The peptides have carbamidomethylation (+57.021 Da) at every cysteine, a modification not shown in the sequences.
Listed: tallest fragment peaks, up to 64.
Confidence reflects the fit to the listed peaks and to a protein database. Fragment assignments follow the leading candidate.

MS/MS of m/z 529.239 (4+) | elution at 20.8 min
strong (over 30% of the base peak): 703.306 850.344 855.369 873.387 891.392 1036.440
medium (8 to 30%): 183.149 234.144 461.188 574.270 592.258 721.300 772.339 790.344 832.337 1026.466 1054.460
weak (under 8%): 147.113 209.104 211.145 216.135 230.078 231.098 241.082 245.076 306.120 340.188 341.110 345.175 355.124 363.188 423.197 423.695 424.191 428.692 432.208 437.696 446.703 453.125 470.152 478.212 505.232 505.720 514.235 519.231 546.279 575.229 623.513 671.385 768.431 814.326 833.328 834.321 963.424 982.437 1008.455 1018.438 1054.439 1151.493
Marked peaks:
873.387: b8-H2O
850.344: y7
703.306: b6
1036.440: b9-H2O
891.392: b8
721.300: y6
1026.466: a9
592.258: y5
832.337: y7-H2O
1054.460: b9
790.344: b7
234.144: y2
772.339: b7-H2O
574.270: b5
461.188: b4
183.149: PI-CO internal
345.175: y3-H2O
833.328: y7-NH3
963.424: y8
478.212: y4
363.188: y3
211.145: PI internal
1151.493: b10
216.135: y2-H2O
147.113: y1
340.188: PIE internal
546.279: a5
230.078: ND internal
209.104: b2
245.076: DE internal
575.229: y5-NH3
231.098: b4++
306.120: b3-H2O
First choice: HADHIESTYPIEENDESK
Confidence: 0.99
Other contenders: n/a
Elemental formula: C89H132N24O36
Share of listed intensity explained: 80%
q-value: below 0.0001
Protein match: mRNA 3'-end-processing protein RNA14 (SMACR_08606, A0A8S8ZT32)
Location: 576-593
Protein's organism: Sordaria macrospora
Observed mass: 2112.927 Da

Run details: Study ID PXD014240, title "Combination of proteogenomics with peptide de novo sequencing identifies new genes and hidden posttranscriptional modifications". The sample originates from Sordaria macrospora. Sample conditions: strain: R19027 (wild type); genotype: wild type; genome: PRJNA391581; material: mycelium; time: 7 days; medium: BMM liquid medium; method: trypsin digestion, pH 8. Peptides were produced with trypsin as the protease.